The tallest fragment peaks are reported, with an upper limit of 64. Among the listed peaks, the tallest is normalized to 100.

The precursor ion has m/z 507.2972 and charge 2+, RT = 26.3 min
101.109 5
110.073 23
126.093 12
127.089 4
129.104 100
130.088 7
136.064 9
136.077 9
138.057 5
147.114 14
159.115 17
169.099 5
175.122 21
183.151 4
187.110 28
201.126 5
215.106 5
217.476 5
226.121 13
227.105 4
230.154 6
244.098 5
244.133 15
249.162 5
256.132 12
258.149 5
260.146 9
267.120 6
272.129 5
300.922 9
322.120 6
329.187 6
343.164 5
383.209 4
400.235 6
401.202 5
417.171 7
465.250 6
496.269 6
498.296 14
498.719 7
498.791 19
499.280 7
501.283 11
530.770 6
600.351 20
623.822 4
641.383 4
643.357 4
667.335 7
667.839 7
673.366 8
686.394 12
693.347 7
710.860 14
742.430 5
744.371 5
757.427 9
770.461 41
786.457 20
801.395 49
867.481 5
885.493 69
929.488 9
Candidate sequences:
- KN(deam)GIVTPQR, probability 0.99
Mods: deamidation on N2 | Monoisotopic mass: 1012.5665 Da | Backbone bonds with an ion: 6 of 8 | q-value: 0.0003 | From protein: M3 family oligoendopeptidase (KII88_02230, A0AB35FXK4) | Protein positions: 471-479 | Protein's organism: Leuconostoc gelidum | Order not fixed by the main ion series: G3-I4, P7-Q8
Identified fragments:
y1+ +R	175.122
y3+ +PQ	400.235
y4+ +T	501.283
y5+ +V	600.351
y7+ +GI	770.461
y8+ +N(deam)	885.493
b2+ +KN(deam)	244.133
y3-NH3+	383.209
y8-H2O+	867.481
b2-H2O+	226.121
b2-NH3+	227.105
a1+	101.109
precursor-H2O++	498.296

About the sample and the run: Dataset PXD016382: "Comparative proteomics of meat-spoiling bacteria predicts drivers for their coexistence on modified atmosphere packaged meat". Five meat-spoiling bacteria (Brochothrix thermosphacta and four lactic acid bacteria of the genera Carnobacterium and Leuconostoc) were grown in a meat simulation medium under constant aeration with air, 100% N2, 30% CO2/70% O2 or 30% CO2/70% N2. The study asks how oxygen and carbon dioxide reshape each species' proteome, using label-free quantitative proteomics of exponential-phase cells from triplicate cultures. Sample details: material: bacterial cells; medium: meat simulation medium; time: exponential growth phase. Enzyme: trypsin. Note that the data were acquired on Q Exactive HF-X with HCD fragmentation.